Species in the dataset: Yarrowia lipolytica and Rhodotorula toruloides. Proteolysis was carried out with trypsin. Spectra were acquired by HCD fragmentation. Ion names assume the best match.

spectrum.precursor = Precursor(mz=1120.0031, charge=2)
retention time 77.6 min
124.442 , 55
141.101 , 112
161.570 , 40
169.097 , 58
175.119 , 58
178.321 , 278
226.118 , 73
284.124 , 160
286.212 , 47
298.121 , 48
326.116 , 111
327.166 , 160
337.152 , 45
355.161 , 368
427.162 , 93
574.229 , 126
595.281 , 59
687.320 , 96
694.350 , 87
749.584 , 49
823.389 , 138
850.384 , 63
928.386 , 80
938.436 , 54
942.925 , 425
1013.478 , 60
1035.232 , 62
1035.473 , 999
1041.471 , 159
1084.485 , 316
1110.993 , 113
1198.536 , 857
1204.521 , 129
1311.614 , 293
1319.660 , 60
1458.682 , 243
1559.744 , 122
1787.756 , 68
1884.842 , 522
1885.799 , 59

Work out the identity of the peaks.
mz,ion
175.12,y1 +R
595.28,y4 +EQY
694.35,y5 +V
823.39,y6 +E
1035.47,y8 +PD
1198.54,y9 +Y
1311.61,y10 +I
1458.68,y11 +F
1559.74,y12 +T
1884.84,y14 +PC[Nethylmaleimide]
942.93,y14(2+)
1084.49,y17(2+) +PGE
169.10,b2 +AP
226.12,b3 +G
355.16,b4 +E
928.39,b8
1041.47,b9 +I
1204.52,b10 +Y
337.15,b4-H2O
141.10,a2
327.17,a4
1013.48,a9
1110.99,parent-H2O(2+)
284.12,int. PGE
298.12,int. PC[Nethylmaleimide]-CO
326.12,int. PC[Nethylmaleimide]
427.16,int. PC[Nethylmaleimide]T
574.23,int. PC[Nethylmaleimide]TF
687.32,int. PC[Nethylmaleimide]TFI
850.38,int. PC[Nethylmaleimide]TFIY

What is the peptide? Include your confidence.
  APGEPC[Nethylmaleimide]TFIYPDEVEQYR (0.99)

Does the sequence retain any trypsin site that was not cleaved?
No missed cleavages.

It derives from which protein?
dipeptidyl-peptidase III (FGENESH: predicted gene_18.100, A0A0K3CRE9, Rhodotorula toruloides), residues 505 to 522 (other genes whose proteins hold it: 3).